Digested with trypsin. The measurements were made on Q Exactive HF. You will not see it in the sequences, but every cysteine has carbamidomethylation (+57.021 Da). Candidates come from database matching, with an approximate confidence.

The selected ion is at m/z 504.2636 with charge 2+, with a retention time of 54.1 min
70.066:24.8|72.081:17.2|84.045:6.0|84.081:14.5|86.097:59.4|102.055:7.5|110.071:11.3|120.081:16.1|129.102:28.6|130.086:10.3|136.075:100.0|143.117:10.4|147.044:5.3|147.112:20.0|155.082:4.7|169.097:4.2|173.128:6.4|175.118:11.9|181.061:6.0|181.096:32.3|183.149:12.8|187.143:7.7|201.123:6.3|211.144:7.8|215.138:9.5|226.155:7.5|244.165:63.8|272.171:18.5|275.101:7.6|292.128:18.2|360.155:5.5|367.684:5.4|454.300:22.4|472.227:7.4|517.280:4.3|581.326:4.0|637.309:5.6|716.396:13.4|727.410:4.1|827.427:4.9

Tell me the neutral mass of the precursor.
Result 1006.513 Da; calc: (m/z − 1.00728) × 2.

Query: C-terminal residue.
Lysine, i.e. K.

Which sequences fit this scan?
YQFDPIPK (98%)

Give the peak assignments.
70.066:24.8 imm P|72.081:17.2 unknown|84.045:6.0 imm Q-NH3|84.081:14.5 imm K-NH3|86.097:59.4 imm L/I|102.055:7.5 unknown|110.071:11.3 unknown|120.081:16.1 imm F|129.102:28.6 y1-H2O|130.086:10.3 y1-NH3|136.075:100.0 imm Y|143.117:10.4 unknown|147.044:5.3 unknown|147.112:20.0 y1|155.082:4.7 unknown|169.097:4.2 unknown|173.128:6.4 unknown|175.118:11.9 unknown|181.061:6.0 unknown|181.096:32.3 unknown|183.149:12.8 internal PI-CO|187.143:7.7 unknown|201.123:6.3 unknown|211.144:7.8 internal PI|215.138:9.5 unknown|226.155:7.5 y2-H2O|244.165:63.8 y2|272.171:18.5 unknown|275.101:7.6 b2-NH3|292.128:18.2 b2|360.155:5.5 internal FDP|367.684:5.4 unknown|454.300:22.4 y4|472.227:7.4 unknown|517.280:4.3 unknown|581.326:4.0 unknown|637.309:5.6 unknown|716.396:13.4 y6|727.410:4.1 unknown|827.427:4.9 y7-NH3

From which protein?
Proteasome-associated protein ECM29 homolog (A0A7M7LVE9), residues 1096 to 1103; it is shared, with other genes numbering 1.

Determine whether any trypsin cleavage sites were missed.
It has none.

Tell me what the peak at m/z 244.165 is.
That peak, m/z 244.165, is y2: the last 2 residues (PK), charge 1+.